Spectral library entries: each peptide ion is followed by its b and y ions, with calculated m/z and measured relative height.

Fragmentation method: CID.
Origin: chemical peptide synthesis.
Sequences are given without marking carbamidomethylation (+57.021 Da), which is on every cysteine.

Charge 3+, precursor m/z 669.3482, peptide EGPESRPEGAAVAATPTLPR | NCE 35
(243.66 : 1) <y4²⁺>
(272.17 : 7) <y2>
(284.12 : 1) <b3>
(292.18 : 5) <y5²⁺>
(342.71 : 5) <y6²⁺>
(385.26 : 2) <y3>
(413.17 : 2) <b4>
(463.28 : 2) <y9²⁺>
(470.21 : 2) <b9²⁺>
(486.30 : 4) <y4>
(498.80 : 5) <y10²⁺>
(500.20 : 2) <b5>
(505.73 : 6) <b10²⁺>
(534.31 : 2) <y11²⁺>
(541.25 : 35) <b11²⁺>
(562.82 : 2) <y12²⁺>
(583.36 : 92) <y5>
(590.78 : 53) <b12²⁺>
(626.30 : 57) <b13²⁺>
(627.35 : 63) <y13²⁺>
(656.30 : 2) <b6>
(661.82 : 19) <b14²⁺>
(684.40 : 45) <y6>
(712.34 : 100) <b15²⁺>
(753.35 : 2) <b7>
(753.92 : 2) <y15²⁺>
(755.44 : 51) <y7>
(760.87 : 2) <b16²⁺>
(797.44 : 2) <y16²⁺>
(811.39 : 4) <b17²⁺>
(826.48 : 35) <y8>
(861.96 : 1) <y17²⁺>
(867.94 : 14) <b18²⁺>
(882.40 : 2) <b8>
(910.49 : 1) <y18²⁺>
(925.55 : 8) <y9>
(939.00 : 1) <y19²⁺>
(939.42 : 2) <b9>
(1010.45 : 2) <b10>
(1081.49 : 6) <b11>
(1180.56 : 5) <b12>
(1251.60 : 1) <b13>

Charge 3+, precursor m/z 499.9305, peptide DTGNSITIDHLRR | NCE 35
(217.08 : 8) <b2>
(291.19 : 2) <y4²⁺>
(388.15 : 2) <b4>
(405.24 : 1) <y6²⁺>
(455.76 : 10) <y7²⁺>
(475.18 : 1) <b5>
(512.31 : 8) <y8²⁺>
(555.82 : 13) <y9²⁺>
(612.84 : 10) <y10²⁺>
(641.35 : 100) <y11²⁺>
(696.39 : 1) <y5>

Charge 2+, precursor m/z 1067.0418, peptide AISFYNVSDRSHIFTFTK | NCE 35
(395.23 : 11) <y3>
(496.28 : 26) <y4>
(568.81 : 3) <y9²⁺>
(577.29 : 2) <b10²⁺>
(582.29 : 4) <b5>
(620.80 : 1) <b11²⁺>
(626.33 : 3) <y10²⁺>
(643.34 : 64) <y5>
(669.84 : 2) <y11²⁺>
(689.33 : 43) <b12²⁺>
(696.34 : 6) <b6>
(719.38 : 3) <y12²⁺>
(745.87 : 41) <b13²⁺>
(756.43 : 30) <y6>
(776.40 : 5) <y13²⁺>
(795.40 : 18) <b7>
(819.41 : 39) <b14²⁺>
(857.93 : 7) <y14²⁺>
(869.93 : 32) <b15²⁺>
(882.44 : 4) <b8>
(893.49 : 13) <y7>
(931.47 : 17) <y15²⁺>
(943.47 : 37) <b16²⁺>
(974.98 : 43) <y16²⁺>
(980.52 : 20) <y8>
(993.99 : 53) <b17²⁺>
(997.46 : 19) <b9>
(1031.52 : 13) <y17²⁺>
(1136.62 : 100) <y9>
(1153.56 : 16) <b10>
(1240.60 : 20) <b11>
(1251.65 : 8) <y10>
(1338.68 : 30) <y11>
(1377.65 : 52) <b12>
(1437.75 : 14) <y12>
(1490.74 : 98) <b13>
(1551.79 : 12) <y13>
(1637.81 : 41) <b14>
(1714.85 : 6) <y14>
(1738.85 : 6) <b15>
(1885.92 : 4) <b16>
(1948.96 : 1) <y16>

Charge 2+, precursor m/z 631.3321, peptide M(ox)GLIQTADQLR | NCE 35
(205.06 : 17) <b2>
(288.20 : 8) <y2>
(318.15 : 77) <b3>
(416.26 : 16) <y3>
(431.23 : 32) <b4>
(472.76 : 2) <y8²⁺>
(529.30 : 2) <y9²⁺>
(531.29 : 33) <y4>
(559.29 : 18) <b5>
(602.33 : 32) <y5>
(660.34 : 7) <b6>
(703.37 : 71) <y6>
(731.38 : 8) <b7>
(831.43 : 83) <y7>
(846.40 : 9) <b8>
(944.52 : 100) <y8>
(974.46 : 4) <b9>
(1057.60 : 5) <y9>
(1087.55 : 9) <b10>
(1114.62 : 2) <y10>

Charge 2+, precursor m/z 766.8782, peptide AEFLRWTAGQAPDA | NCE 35
(302.13 : 50) <y3>
(348.16 : 2) <b3>
(373.17 : 34) <y4>
(452.74 : 2) <b7²⁺>
(461.24 : 1) <b4>
(501.23 : 2) <y5>
(558.25 : 15) <y6>
(580.80 : 3) <b10²⁺>
(593.30 : 2) <y11²⁺>
(616.31 : 17) <b11²⁺>
(617.34 : 15) <b5>
(629.29 : 18) <y7>
(664.84 : 9) <b12²⁺>
(666.84 : 7) <y12²⁺>
(722.35 : 14) <b13²⁺>
(730.34 : 9) <y8>
(731.36 : 3) <y13²⁺>
(803.42 : 9) <b6>
(904.47 : 29) <b7>
(916.42 : 11) <y9>
(975.50 : 42) <b8>
(1032.53 : 8) <b9>
(1072.52 : 5) <y10>
(1160.58 : 75) <b10>
(1185.60 : 2) <y11>
(1231.62 : 100) <b11>

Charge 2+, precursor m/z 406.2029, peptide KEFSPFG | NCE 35
(223.11 : 11) <y2>
(258.14 : 3) <b2>
(295.15 : 26) <b5²⁺>
(320.16 : 23) <y3>
(368.69 : 100) <b6²⁺>
(492.25 : 17) <b4>
(554.26 : 9) <y5>
(589.30 : 49) <b5>
(736.37 : 20) <b6>

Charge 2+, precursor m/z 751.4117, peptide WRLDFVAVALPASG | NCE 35
(331.16 : 46) <y4>
(444.25 : 14) <y5>
(444.74 : 3) <b7²⁺>
(494.27 : 2) <b8²⁺>
(515.28 : 11) <y6>
(529.79 : 10) <b9²⁺>
(571.30 : 2) <b4>
(586.33 : 8) <b10²⁺>
(614.35 : 6) <y7>
(634.86 : 5) <b11²⁺>
(670.38 : 6) <b12²⁺>
(685.39 : 6) <y8>
(713.90 : 20) <b13²⁺>
(718.37 : 2) <b5>
(817.44 : 7) <b6>
(888.47 : 8) <b7>
(987.54 : 35) <b8>
(1058.58 : 26) <b9>
(1171.66 : 100) <b10>
(1268.71 : 1) <b11>

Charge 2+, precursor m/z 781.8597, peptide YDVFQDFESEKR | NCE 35
(279.10 : 10) <b2>
(303.21 : 17) <y2>
(378.17 : 16) <b3>
(432.26 : 3) <y3>
(519.29 : 26) <y4>
(525.23 : 4) <b4>
(593.28 : 47) <y9²⁺>
(642.81 : 100) <y10²⁺>
(648.33 : 17) <y5>
(653.29 : 5) <b5>
(700.33 : 11) <y11²⁺>
(768.32 : 13) <b6>
(795.40 : 53) <y6>
(910.43 : 57) <y7>
(915.39 : 2) <b7>
(1038.49 : 48) <y8>
(1044.43 : 4) <b8>
(1131.46 : 1) <b9>
(1185.55 : 35) <y9>
(1260.51 : 7) <b10>
(1284.62 : 3) <y10>

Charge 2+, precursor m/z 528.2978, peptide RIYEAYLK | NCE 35
(260.20 : 13) <y2>
(423.26 : 5) <y3>
(433.26 : 2) <b3>
(494.30 : 25) <y4>
(562.30 : 31) <b4>
(623.34 : 1) <y5>
(633.34 : 37) <b5>
(786.40 : 4) <y6>
(796.40 : 100) <b6>
(899.49 : 5) <y7>
(909.48 : 100) <b7>

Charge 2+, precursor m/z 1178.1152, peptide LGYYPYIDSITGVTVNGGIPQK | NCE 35
(334.18 : 1) <b3>
(372.22 : 37) <y3>
(485.31 : 2) <y4>
(497.24 : 5) <b4>
(542.33 : 2) <y5>
(594.29 : 2) <b5>
(599.35 : 10) <y6>
(685.89 : 1) <y14²⁺>
(713.39 : 29) <y7>
(757.36 : 10) <b6>
(799.94 : 5) <y16²⁺>
(812.46 : 16) <y8>
(870.44 : 23) <b7>
(913.51 : 100) <y9>
(930.00 : 71) <y18²⁺>
(985.47 : 17) <b8>
(1011.53 : 39) <y19²⁺>
(1012.58 : 16) <y10>
(1069.60 : 64) <y11>
(1072.50 : 8) <b9>
(1093.06 : 6) <y20²⁺>
(1121.57 : 2) <y21²⁺>
(1170.65 : 31) <y12>
(1185.58 : 4) <b10>
(1283.73 : 13) <y13>
(1286.63 : 16) <b11>
(1343.65 : 4) <b12>
(1370.76 : 37) <y14>
(1442.72 : 40) <b13>
(1485.79 : 62) <y15>
(1543.77 : 5) <b14>
(1598.87 : 17) <y16>
(1642.84 : 7) <b15>
(1756.88 : 4) <b16>
(1761.94 : 4) <y17>
(1813.90 : 3) <b17>
(1858.99 : 50) <y18>
(1870.92 : 2) <b18>
(1984.01 : 60) <b19>

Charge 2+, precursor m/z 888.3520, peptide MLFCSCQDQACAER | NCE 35
(304.16 : 7) <y2>
(375.20 : 20) <y3>
(392.20 : 7) <b3>
(535.23 : 45) <y4>
(552.23 : 6) <b4>
(569.22 : 2) <y9²⁺>
(606.27 : 40) <y5>
(612.74 : 2) <y10²⁺>
(639.26 : 3) <b5>
(692.76 : 22) <y11²⁺>
(734.33 : 26) <y6>
(766.29 : 100) <y12²⁺>
(799.29 : 6) <b6>
(822.83 : 9) <y13²⁺>
(849.35 : 33) <y7>
(927.35 : 9) <b7>
(977.41 : 20) <y8>
(1042.38 : 16) <b8>
(1137.44 : 26) <y9>
(1170.44 : 18) <b9>
(1224.47 : 50) <y10>
(1241.47 : 17) <b10>
(1384.50 : 24) <y11>
(1401.51 : 10) <b11>
(1472.54 : 5) <b12>
(1531.57 : 6) <y12>
(1601.59 : 11) <b13>

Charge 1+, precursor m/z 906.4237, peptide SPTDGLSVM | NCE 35
(286.14 : 3) <b3>
(336.16 : 3) <y3>
(401.17 : 17) <b4>
(458.19 : 10) <b5>
(506.26 : 3) <y5>
(571.27 : 69) <b6>
(621.29 : 4) <y6>
(658.30 : 40) <b7>
(722.34 : 24) <y7>
(757.37 : 100) <b8>
(819.39 : 3) <y8>

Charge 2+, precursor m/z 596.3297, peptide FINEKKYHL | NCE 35
(261.16 : 7) <b2>
(269.16 : 6) <y2>
(375.20 : 4) <b3>
(432.22 : 7) <y3>
(466.25 : 33) <y7²⁺>
(504.25 : 5) <b4>
(522.80 : 11) <y8²⁺>
(530.78 : 100) <b8²⁺>
(560.32 : 13) <y4>
(632.34 : 2) <b5>
(688.41 : 12) <y5>
(760.44 : 4) <b6>
(817.46 : 4) <y6>
(923.50 : 7) <b7>
(931.50 : 20) <y7>